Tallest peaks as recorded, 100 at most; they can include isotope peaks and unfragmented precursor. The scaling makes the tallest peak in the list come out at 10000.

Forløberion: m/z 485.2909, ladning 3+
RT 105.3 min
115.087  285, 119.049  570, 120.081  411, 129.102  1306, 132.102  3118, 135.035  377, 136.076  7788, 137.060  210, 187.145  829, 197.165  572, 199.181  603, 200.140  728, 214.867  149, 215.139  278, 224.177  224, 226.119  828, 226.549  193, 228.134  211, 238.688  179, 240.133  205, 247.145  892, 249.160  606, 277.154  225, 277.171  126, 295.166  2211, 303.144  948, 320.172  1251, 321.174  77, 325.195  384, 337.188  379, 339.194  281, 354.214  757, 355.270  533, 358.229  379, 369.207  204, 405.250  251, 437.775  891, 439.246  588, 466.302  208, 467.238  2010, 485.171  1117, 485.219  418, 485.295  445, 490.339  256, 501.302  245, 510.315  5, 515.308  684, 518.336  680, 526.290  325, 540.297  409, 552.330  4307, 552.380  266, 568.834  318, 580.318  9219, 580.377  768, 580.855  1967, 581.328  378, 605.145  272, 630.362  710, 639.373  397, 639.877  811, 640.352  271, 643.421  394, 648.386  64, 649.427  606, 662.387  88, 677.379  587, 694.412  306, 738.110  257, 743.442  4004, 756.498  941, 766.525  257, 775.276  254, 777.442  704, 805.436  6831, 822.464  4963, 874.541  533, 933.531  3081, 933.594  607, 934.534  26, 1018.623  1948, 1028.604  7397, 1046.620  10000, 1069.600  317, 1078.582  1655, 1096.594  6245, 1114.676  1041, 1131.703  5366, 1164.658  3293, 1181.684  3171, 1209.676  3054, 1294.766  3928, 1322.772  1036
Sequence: YRFLPQKIIYL
Match confidence: 99%
Molecular formula: C73H112N16O15
Mass error: +1.1 ppm
Backbone bonds with an ion: 9 of 10
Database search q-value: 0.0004
Source protein: Proteasome activator complex subunit 2 (PSME2, Q9UL46)
Residues: 33-43
Taxon: Homo sapiens
Measured neutral mass: 1452.851 Da
Stretches of unproven order: Y1-R2
Matched peaks: 120.081: imm. F, 132.102: y1, 136.076: imm. Y, 226.119: internal PQ, 277.154: y2-H2O, 295.166: y2, 303.144: b2-NH3, 320.172: b2, 321.174: b2 isotope, 339.194: b5++, 354.214: internal PQK, 355.270: internal KII, 437.775: y7++, 439.246: a3, 467.238: b3, 518.336: internal KIIY, 649.427: y5, 677.379: b5, 743.442: internal PQKIIY, 777.442: a6, 805.436: b6, 874.541: y7, 933.531: b7, 934.534: b7 isotope, 1018.623: a8, 1028.604: b8-H2O, 1046.620: b8, 1294.766: a10, 1322.772: b10

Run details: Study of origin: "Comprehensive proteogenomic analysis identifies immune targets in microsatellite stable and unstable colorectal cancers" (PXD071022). Sample organism: Homo sapiens. Sample details: material: primary tumor tissue (colon); clinical group: colorectal adenocarcinoma; extract: HLA class I peptides (W6/32 immunoprecipitation). The analysis was done without digesting the sample with a protease. Which instrument? Orbitrap Ascend.